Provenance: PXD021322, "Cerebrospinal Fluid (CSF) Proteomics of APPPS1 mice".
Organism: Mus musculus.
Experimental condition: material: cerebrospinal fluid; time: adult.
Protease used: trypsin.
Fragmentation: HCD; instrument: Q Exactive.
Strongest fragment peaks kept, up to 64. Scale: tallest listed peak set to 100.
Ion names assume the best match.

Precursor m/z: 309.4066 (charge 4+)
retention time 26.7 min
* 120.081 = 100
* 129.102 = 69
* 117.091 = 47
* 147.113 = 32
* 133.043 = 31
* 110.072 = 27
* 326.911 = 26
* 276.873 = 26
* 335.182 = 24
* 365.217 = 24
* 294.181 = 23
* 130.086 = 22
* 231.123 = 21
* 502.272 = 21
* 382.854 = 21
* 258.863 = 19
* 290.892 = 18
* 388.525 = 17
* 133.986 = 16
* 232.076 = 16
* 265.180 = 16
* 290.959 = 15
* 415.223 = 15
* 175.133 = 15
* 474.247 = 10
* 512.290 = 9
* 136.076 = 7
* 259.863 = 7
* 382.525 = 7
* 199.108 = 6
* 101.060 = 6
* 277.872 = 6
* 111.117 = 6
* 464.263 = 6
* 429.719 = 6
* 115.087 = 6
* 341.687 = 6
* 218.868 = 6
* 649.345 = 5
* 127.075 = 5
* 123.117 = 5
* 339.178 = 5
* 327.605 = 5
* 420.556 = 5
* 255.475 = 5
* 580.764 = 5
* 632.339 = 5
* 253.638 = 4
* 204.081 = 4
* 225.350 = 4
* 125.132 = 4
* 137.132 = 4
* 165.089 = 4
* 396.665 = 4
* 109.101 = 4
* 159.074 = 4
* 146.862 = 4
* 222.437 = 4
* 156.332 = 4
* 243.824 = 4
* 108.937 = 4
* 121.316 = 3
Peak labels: 147.113 -> y1+ +K, 294.181 -> y2+ +F, 365.217 -> y3+ +A, 512.290 -> y4+ +F, 649.345 -> y5+ +H, 502.272 -> y8++ +PEK, 335.182 -> y8+++, 388.525 -> y9+++ +C[Carbamidomethyl], 232.076 -> b2+ +AC[Carbamidomethyl], 129.102 -> y1-H2O+, 130.086 -> y1-NH3+, 204.081 -> a2+, 110.072 -> imm(H), 120.081 -> imm(F), 133.043 -> imm(C(cam))
Interpretation: AC[Carbamidomethyl]PEKHFAFK (99%)
PTMs: carbamidomethylation on C2; Chemical formula: C57H83N15O14S; Theoretical neutral mass: 1233.5965 Da; Precursor mass error: +0.7 ppm; Share of listed intensity explained: 49%; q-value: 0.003; Protein's organism: Mus musculus; Precursor neutral mass: 1233.597 Da